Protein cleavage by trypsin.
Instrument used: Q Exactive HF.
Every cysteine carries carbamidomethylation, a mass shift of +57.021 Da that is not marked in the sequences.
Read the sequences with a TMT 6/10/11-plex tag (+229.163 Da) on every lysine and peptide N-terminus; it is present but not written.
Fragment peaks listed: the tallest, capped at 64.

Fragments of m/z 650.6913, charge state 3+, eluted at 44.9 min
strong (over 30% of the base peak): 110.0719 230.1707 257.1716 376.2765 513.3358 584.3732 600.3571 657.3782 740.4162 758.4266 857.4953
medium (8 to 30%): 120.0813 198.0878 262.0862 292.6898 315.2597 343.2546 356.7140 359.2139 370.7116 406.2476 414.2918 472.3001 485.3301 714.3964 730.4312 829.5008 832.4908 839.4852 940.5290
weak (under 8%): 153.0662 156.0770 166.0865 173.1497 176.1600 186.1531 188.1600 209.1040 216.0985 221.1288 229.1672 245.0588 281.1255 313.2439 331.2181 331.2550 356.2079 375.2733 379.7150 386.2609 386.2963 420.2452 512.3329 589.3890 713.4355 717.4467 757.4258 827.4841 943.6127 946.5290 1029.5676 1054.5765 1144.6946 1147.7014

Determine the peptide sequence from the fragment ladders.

The precursor at m/z 650.6913, charge 3+, has a neutral mass of 1949.052 Da.

Series: y; read from: C-terminus; start: water plus a proton (19.018):
y1 376.2765: +357.2587 = K(+229.16)
y2 513.3358: +137.0593 = H
y3 584.3732: +71.0374 = A
y5 832.4908: +248.1176 = maybe F + T; order not shown
y6 946.5290: +114.0382 = N
Gap between the last y ion and the whole peptide (MH+): 1003.53 = a stretch of undetermined residues

For the b series, read from the N-terminus and start from a proton (1.007):
b1 343.2546: +342.2473 = L/I with the terminal +229.16
b2 414.2918: +71.0372 = A
b3 485.3301: +71.0383 = A
b4 600.3571: +115.0270 = D
b5 657.3782: +57.0211 = G
b6 758.4266: +101.0484 = T
b7 857.4953: +99.0687 = V

b 857.4953 plus y 946.5290 differs from the neutral mass plus two protons by 147.04 = M(+15.99)

Together the steps give LAADGTVM[Oxidation]N[gap 248.1176]AHK, with each open stretch written as its mass. L stands for leucine or isoleucine, which have the same mass.

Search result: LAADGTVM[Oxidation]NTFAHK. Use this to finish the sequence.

Gap 248.1176 -> TF (248.116)
Its calculated mass is 1949.045 Da, and the precursor gives 1949.052.

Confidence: 0.99
Assignments: 376.2765: y1+ | 513.3358: y2+ | 257.1716: y2++ | 584.3732: y3+ | 292.6898: y3++ | 832.4908: y5+ | 946.5290: y6+ | 343.2546: b1+ | 414.2918: b2+ | 485.3301: b3+ | 600.3571: b4+ | 657.3782: b5+ | 758.4266: b6+ | 857.4953: b7+ | 713.4355: y4-H2O+ | 1029.5676: y7-CH4SO+ | 740.4162: b6-H2O+ | 839.4852: b7-H2O+ | 940.5290: b8-CH4SO+ | 1054.5765: b9-CH4SO+ | 315.2597: a1+ | 386.2963: a2+ | 730.4312: a6+ | 829.5008: a7+ | 198.0878: NT-H2O internal | 209.1040: AH internal | 216.0985: NT internal | 262.0862: M[Oxidation]N internal | 110.0719: imm(H) | 120.0813: imm(F) | 230.1707: cleaved tag